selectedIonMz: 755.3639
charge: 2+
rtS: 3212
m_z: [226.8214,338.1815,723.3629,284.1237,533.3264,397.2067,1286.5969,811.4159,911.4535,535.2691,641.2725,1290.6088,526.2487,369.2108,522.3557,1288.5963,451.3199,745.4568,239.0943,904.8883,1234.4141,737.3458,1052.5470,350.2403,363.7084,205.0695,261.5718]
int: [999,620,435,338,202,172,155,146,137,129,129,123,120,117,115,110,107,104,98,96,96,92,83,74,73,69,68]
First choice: [+304.2071]-DDIYVM[+15.9949]DYR - 90%
Mods: a TMTpro tag on the N-terminus and oxidation on M6
Elemental formula: C60[13C]7H101N13[15N]2O22S
Mass error: -0.6 ppm
Explained intensity: 27%
Bonds covered: 3 of 8
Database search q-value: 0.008
Protein: Dipeptide transport system permease protein (dppC, Q6MQU7)
Species: Bdellovibrio bacteriovorus
Precursor neutral mass: 1508.713 Da
Order taken from the database: D1-D2, I3-Y4, V5-D7, Y8-R9
Annotated peaks: [(338.1815, "y2"), (535.2691, "b2"), (723.3629, "precursor-CH4SO 2+"), (811.4159, "b4")]

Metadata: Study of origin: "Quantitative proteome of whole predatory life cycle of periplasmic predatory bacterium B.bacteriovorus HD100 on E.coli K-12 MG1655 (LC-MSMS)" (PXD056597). This sample is of Bdellovibrio bacteriovorus HD100 origin. Sample details: strain: HD100 and K-12 MG1655; material: cell pellet; genotype: wild type; medium: Ca/HEPES buffer. Protease for the digest: trypsin. What were the spectra measured on? Orbitrap Fusion Lumos.